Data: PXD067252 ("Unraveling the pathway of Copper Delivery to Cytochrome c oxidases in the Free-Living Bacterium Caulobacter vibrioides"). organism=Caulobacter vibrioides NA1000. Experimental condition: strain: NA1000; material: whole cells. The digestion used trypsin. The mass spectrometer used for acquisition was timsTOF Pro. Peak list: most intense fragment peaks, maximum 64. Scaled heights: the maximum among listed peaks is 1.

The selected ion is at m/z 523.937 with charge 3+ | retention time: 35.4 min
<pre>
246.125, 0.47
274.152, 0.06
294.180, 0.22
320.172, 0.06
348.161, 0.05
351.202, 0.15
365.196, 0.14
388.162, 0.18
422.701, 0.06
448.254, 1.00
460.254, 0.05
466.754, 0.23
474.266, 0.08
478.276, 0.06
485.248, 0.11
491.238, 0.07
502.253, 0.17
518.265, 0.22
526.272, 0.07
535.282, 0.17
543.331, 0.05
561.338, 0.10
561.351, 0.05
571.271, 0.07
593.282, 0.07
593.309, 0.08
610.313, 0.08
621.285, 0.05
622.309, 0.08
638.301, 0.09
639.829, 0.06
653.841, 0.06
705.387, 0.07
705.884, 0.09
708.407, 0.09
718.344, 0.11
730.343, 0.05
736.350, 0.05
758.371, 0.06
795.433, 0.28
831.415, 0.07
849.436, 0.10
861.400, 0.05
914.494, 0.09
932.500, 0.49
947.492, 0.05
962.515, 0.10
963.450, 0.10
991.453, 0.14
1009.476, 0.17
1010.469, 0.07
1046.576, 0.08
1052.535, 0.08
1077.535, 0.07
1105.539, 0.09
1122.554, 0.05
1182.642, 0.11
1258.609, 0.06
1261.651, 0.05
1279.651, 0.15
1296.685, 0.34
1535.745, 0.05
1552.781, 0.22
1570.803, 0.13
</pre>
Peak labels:
294.18	y2
351.20	y3
448.25	y4
561.34	y5
708.41	y6
795.43	y7
932.50	y8
466.75	y8^2
535.28	y9^2
1182.64	y10
1296.69	y11
705.39	y12^2
388.16	b3
638.30	b5
1009.48	b8
1122.55	b9
610.31	b10^2
914.49	y8-18
1052.54	y9-17
526.27	y9-18^2
1279.65	y11-17
621.29	b5-17
422.70	b7-18^2
991.45	b8-18
1105.54	b9-17
1258.61	b11-18
246.13	a2
518.27	precursor-17^3
365.20	int(NIH)
478.28	int(INIH)
485.25	int(HSFL)
502.25	int(NIHH)
705.88	y12^2 M+1
Likeliest peptide: C(cam)INIHHSFLPGFK
Confidence: high, 99%
Mods: carbamidomethylation on C1 | Elemental formula: C73H108N20O17S | Calculated mass: 1568.7922 Da | Bonds covered: 11 of 12 | From protein: Formyltetrahydrofolate deformylase (purU, A0A0H3CE68) | Position in protein: 183-195 | Organism: Caulobacter vibrioides | Neutral mass: 1568.789 Da | Order not shown by the fragments: F12-K13